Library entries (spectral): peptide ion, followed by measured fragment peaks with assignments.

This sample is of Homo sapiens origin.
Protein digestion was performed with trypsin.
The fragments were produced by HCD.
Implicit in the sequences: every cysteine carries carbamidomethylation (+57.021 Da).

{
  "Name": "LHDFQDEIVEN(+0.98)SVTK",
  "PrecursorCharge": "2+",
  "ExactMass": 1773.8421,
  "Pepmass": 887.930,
  "msms": [[101.071, 55, "Imm-Q"], [104.927, 43], [107.751, 53], [110.072, 390, "Imm-H"], [112.265, 49], [120.081, 123, "Imm-F"], [129.102, 341, "y(1)-H2O"], [130.086, 301, "y(1)-NH3"], [136.076, 436], [147.113, 267, "y(1)"], [160.838, 54], [166.061, 282], [173.092, 53], [204.134, 58], [218.149, 99], [223.156, 89, "a(2)"], [234.123, 279], [248.160, 281, "y(2)"], [251.150, 999, "b(2)"], [253.092, 87, "internal HD"], [292.130, 71], [328.779, 52], [366.178, 412, "b(3)"], [370.417, 60], [429.101, 58], [434.258, 539, "y(4)"], [549.288, 394, "y(5)"], [550.605, 63], [641.304, 69, "b(5)"], [678.331, 129, "y(6)"], [756.331, 73, "b(6)"], [777.399, 126, "y(7)"], [831.378, 303, "y(14)++"], [857.380, 90, "a(7)"], [869.402, 88], [878.907, 89], [879.414, 119, "p-NH3++"], [879.887, 68], [885.369, 101, "b(7)"], [956.451, 67], [977.405, 100], [994.425, 96], [998.450, 94, "b(8)"], [1019.499, 104], [1064.431, 222], [1086.477, 71], [1097.519, 90, "b(9)"], [1134.533, 96, "y(10)"], [1135.536, 118, "y(10) 13C"], [1141.496, 101], [1142.480, 71], [1262.582, 85], [1409.674, 116, "y(12)"], [1445.659, 74], [1524.703, 448, "y(13)"]]
}
Conf.: secure